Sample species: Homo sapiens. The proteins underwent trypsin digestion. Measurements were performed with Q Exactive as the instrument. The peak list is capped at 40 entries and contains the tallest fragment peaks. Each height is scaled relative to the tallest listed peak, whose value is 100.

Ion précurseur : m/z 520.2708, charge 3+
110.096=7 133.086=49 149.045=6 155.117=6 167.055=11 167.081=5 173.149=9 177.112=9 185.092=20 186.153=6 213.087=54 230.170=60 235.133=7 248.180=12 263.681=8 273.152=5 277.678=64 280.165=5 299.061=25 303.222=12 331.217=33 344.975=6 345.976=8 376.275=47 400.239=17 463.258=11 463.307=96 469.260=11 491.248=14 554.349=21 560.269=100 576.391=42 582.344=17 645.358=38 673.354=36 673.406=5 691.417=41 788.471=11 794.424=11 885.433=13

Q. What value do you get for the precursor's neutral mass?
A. It is 1557.791 Da, since (m/z − 1.00728) × 3 gives that value.

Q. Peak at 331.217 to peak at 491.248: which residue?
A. Gap of 160.031 observed, consistent with residue mass 160.031 for cysteine (C) with carbamidomethylation.

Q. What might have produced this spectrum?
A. {"(+229.16)-TC(+57.02)S(+79.97)LPDLSK(+229.16)": "99%"}

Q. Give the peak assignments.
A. b3-98 = 560.269, y2 = 463.307, whole tag = 230.170, PD internal = 213.087, y1 = 376.275, y3 = 576.391, y4 = 691.417, b4-98 = 673.354, b1 = 331.217, PD-28 internal = 185.092, b2 = 491.248, b6-98 = 885.433, a1 = 303.222, a2 = 463.258, y5 = 788.471, y4-18 = 673.406

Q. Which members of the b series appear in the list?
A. b1 and b2.

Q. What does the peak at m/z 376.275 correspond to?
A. Peak at m/z 376.275, assigned y1: the last residue (K), charge 1+.

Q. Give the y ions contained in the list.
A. y1, y2, y3, y4 and y5.

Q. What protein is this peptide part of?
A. Serine/threonine-protein kinase Nek1 (NEK1, Q96PY6), residues 1050 to 1058.